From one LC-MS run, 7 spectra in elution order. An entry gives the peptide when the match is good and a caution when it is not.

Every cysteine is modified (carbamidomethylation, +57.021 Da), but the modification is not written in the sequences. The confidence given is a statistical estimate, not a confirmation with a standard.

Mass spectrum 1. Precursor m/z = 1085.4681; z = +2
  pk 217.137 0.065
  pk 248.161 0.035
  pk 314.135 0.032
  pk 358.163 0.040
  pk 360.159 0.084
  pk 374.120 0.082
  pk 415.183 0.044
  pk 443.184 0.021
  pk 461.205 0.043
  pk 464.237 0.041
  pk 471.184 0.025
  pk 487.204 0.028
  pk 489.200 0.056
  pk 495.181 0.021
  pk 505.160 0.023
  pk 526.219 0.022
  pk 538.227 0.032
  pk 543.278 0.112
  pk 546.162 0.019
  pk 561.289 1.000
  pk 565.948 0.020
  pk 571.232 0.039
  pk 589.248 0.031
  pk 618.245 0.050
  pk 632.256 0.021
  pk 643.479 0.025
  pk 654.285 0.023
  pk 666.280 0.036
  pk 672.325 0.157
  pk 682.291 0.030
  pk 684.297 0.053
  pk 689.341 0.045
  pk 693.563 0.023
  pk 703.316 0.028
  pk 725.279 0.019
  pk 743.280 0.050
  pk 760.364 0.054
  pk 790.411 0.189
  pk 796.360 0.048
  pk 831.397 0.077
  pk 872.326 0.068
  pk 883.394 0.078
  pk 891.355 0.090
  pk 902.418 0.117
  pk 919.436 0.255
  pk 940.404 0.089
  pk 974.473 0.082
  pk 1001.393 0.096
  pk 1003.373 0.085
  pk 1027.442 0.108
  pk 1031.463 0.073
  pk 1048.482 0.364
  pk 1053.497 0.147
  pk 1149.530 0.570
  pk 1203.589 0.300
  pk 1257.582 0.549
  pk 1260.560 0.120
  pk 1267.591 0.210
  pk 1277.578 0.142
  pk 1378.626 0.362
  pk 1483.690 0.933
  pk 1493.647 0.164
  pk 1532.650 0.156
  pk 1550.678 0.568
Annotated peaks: -
Best candidate: no reliable match

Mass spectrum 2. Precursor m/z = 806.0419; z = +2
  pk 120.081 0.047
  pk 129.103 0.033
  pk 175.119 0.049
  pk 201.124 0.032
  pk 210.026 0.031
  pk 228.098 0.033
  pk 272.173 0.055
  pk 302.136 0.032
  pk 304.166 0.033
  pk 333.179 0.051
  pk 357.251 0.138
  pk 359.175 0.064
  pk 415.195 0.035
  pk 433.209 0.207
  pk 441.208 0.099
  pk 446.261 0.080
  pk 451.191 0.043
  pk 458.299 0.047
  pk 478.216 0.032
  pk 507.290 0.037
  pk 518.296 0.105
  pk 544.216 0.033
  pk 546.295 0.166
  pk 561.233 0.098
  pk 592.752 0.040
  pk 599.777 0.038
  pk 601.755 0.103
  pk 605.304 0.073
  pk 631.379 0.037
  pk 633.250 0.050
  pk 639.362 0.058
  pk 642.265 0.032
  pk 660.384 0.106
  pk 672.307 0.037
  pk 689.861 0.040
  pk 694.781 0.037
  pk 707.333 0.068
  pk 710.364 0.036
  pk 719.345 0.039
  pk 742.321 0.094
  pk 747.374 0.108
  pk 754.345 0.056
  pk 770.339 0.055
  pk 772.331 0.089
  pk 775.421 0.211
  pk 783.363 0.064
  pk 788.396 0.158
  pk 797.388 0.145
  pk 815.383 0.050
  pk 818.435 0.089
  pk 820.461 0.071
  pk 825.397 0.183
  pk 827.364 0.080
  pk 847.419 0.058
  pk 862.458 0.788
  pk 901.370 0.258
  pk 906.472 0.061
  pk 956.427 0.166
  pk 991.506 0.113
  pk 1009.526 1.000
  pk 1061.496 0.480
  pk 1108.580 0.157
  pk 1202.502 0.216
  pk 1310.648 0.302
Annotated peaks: -
Best candidate: unassigned

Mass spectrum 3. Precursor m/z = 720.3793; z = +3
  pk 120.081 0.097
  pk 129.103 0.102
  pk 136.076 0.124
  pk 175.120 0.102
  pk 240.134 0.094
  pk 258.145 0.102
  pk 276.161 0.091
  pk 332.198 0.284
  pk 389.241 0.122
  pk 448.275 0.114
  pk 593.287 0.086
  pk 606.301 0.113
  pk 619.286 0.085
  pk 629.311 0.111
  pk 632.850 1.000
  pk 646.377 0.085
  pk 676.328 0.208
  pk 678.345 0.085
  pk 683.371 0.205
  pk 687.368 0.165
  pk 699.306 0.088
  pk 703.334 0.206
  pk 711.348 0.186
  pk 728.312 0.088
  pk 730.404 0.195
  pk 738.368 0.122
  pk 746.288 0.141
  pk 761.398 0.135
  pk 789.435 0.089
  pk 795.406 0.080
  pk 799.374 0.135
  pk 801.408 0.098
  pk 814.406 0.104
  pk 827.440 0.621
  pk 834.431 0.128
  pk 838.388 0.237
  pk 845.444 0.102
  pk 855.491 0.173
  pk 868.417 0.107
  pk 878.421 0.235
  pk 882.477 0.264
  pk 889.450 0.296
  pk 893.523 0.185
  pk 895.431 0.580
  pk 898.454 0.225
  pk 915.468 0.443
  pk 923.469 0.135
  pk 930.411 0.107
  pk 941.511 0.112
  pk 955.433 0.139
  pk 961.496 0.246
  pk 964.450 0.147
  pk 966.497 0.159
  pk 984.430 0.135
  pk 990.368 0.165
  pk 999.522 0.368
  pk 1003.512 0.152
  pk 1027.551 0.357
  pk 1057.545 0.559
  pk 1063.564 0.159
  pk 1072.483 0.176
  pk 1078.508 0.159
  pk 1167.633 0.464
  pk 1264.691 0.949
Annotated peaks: -
Best candidate: unidentified

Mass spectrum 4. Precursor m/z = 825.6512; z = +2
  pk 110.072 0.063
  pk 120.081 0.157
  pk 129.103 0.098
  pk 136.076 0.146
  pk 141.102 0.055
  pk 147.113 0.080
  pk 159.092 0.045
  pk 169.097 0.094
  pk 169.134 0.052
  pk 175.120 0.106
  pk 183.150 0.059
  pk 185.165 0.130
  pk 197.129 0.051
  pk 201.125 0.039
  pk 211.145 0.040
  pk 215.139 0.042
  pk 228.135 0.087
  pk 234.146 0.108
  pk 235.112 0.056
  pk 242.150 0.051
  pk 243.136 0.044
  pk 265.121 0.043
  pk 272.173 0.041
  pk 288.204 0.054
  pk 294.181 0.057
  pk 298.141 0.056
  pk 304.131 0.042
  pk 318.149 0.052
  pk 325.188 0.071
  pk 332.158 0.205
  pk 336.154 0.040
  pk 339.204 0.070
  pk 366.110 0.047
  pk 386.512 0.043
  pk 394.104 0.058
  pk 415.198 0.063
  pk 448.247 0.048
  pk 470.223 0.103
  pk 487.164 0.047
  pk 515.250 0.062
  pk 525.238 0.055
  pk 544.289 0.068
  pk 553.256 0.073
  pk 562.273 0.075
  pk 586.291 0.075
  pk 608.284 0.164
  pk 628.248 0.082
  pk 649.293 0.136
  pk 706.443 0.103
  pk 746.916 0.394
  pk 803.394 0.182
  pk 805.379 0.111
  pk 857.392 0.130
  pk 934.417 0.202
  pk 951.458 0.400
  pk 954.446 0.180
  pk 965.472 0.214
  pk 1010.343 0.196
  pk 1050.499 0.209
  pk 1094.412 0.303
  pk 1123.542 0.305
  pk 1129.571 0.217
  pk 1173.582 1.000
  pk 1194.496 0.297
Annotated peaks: -
Best candidate: none found

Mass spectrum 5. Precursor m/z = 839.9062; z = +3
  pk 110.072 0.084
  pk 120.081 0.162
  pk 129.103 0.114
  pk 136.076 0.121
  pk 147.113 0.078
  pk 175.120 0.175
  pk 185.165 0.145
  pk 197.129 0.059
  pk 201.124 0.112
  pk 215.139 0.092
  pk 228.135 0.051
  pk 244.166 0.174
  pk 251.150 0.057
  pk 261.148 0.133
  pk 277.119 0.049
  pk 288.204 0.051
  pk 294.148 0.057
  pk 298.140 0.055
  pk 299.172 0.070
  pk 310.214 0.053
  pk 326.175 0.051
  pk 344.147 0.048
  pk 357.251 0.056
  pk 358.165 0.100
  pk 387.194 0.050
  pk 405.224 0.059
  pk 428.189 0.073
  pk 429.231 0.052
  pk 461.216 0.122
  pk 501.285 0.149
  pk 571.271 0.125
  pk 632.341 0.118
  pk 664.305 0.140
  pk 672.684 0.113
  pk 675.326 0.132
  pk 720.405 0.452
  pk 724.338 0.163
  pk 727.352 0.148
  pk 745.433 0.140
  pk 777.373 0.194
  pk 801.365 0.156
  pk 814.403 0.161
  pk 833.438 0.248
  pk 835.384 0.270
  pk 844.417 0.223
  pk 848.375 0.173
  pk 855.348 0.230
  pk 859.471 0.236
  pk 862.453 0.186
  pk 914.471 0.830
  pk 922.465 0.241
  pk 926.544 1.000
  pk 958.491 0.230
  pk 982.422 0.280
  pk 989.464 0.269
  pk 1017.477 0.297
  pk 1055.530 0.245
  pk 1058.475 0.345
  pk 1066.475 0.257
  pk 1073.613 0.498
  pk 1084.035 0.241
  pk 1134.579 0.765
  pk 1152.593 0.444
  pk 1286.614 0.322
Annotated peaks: -
Best candidate: unassigned

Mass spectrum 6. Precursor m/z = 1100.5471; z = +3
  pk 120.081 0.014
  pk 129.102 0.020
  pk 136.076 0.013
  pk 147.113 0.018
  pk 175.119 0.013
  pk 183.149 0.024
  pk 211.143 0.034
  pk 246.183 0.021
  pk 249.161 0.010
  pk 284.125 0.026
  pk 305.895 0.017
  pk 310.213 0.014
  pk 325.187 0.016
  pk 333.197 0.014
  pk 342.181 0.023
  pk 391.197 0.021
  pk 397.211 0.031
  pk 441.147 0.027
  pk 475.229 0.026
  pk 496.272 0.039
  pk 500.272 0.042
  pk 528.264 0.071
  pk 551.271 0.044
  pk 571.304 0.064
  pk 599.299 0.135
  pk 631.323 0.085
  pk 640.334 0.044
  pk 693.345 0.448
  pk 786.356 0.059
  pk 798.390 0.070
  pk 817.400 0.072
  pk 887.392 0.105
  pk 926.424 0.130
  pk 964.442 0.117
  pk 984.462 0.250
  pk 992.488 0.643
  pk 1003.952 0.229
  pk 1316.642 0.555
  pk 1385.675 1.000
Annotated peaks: y1 +K (147.113); y2 +V (246.183); y8 (964.442); y12 (1385.675); y12++ (693.345); y17++ (992.488); y1-H2O (129.102); int PVQ (325.187); int PPF (342.181); int PPFW (528.264); int PPFWA (599.299); imm. F (120.081)
Best candidate: GDITNSCGVLVTVPPFWAPPVQETVCNDVK
Estimated probability: 0.60

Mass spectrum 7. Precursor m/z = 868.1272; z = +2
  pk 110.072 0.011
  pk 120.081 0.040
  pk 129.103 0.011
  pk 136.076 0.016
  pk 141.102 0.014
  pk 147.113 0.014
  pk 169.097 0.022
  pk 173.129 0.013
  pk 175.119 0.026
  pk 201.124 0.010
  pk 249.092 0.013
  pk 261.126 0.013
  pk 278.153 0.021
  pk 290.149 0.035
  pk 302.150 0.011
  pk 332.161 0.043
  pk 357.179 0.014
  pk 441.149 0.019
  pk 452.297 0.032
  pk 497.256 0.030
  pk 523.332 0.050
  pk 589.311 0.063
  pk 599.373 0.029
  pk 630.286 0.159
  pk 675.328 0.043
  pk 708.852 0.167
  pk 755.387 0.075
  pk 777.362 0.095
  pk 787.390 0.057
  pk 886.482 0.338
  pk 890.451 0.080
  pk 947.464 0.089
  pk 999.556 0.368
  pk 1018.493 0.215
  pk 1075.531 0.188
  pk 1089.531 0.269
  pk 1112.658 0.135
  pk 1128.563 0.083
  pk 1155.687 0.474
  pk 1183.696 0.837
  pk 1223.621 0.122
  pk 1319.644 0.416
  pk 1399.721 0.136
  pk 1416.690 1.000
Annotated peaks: -
Best candidate: no peptide assigned

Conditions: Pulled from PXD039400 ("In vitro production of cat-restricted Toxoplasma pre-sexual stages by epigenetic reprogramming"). The study covers Homo sapiens and Toxoplasma gondii RH. Experimental condition: strain: RH AP2XII-1 mAID / AP2XI-2 mAID; material: infected human foreskin fibroblast cells; genotype: AP2XII-1 and AP2XI-2 conditional double knockdown (auxin-inducible degron); treatment: indole-3-acetic acid (AP2 depletion); time: 48 h; medium: DMEM with 10% fetal bovine serum. The protease used was trypsin. MS used: Q Exactive HF.